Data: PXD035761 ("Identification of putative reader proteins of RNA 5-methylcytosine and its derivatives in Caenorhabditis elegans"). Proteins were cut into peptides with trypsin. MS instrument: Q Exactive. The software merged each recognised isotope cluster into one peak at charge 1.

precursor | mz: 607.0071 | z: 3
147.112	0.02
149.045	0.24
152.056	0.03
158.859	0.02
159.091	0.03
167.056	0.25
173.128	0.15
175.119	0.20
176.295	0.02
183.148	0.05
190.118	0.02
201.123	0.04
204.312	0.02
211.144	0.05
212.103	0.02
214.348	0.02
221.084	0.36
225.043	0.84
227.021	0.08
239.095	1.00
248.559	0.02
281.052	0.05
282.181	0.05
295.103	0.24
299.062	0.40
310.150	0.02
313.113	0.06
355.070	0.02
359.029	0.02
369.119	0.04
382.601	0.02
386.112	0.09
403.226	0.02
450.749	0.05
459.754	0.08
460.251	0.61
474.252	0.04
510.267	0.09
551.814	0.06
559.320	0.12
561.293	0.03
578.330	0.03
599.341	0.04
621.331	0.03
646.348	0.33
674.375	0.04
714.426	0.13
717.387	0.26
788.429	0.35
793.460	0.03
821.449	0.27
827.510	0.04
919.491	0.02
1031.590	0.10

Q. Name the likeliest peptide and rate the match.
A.
- SITAHPTLPLAASVGIDR (0.99)

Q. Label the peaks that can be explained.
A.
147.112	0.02 unknown
149.045	0.24 unknown
152.056	0.03 unknown
158.859	0.02 unknown
159.091	0.03 unknown
167.056	0.25 unknown
173.128	0.15 a2
175.119	0.20 y1
176.295	0.02 unknown
183.148	0.05 unknown
190.118	0.02 unknown
201.123	0.04 b2
204.312	0.02 unknown
211.144	0.05 unknown
212.103	0.02 unknown
214.348	0.02 unknown
221.084	0.36 unknown
225.043	0.84 unknown
227.021	0.08 unknown
239.095	1.00 unknown
248.559	0.02 unknown
281.052	0.05 unknown
282.181	0.05 int PLA
295.103	0.24 unknown
299.062	0.40 unknown
310.150	0.02 int TAH
313.113	0.06 unknown
355.070	0.02 unknown
359.029	0.02 unknown
369.119	0.04 unknown
382.601	0.02 unknown
386.112	0.09 unknown
403.226	0.02 y3
450.749	0.05 b9-18(2+)
459.754	0.08 b9(2+)
460.251	0.61 y4
474.252	0.04 unknown
510.267	0.09 b5
551.814	0.06 b11(2+)
559.320	0.12 y5
561.293	0.03 unknown
578.330	0.03 b12-18(2+)
599.341	0.04 unknown
621.331	0.03 unknown
646.348	0.33 y6
674.375	0.04 unknown
714.426	0.13 unknown
717.387	0.26 y7
788.429	0.35 y8
793.460	0.03 unknown
821.449	0.27 b8
827.510	0.04 unknown
919.491	0.02 unknown
1031.590	0.10 b10

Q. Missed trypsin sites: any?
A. No, none.

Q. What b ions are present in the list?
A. b2, b5, b8, b9, b10 and b11.

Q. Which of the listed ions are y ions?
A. y1, y3, y4, y5, y6, y7 and y8.

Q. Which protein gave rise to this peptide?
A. WD repeat-containing protein 74 (CELE_T06E6.1, O45757), residues 260 to 277.